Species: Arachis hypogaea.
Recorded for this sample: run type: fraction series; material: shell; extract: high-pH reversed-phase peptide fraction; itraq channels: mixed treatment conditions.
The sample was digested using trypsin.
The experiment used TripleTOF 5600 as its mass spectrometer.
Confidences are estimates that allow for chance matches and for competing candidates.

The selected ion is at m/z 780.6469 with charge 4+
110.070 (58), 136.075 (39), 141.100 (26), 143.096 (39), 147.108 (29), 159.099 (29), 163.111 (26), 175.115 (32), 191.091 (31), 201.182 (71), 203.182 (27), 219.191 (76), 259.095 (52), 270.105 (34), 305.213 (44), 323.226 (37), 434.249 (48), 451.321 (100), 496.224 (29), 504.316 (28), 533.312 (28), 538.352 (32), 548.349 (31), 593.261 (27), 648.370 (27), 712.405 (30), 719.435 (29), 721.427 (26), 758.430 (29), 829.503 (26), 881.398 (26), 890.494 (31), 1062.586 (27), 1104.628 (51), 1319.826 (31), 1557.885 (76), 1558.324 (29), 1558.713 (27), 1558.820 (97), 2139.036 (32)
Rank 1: (itraq8)-EVDFENPPPWDEQQPPPTNFK(itraq8) (0.60)
Fragment annotation:
y1 451.321
y7 1104.628
b1 434.249
whole tag 305.213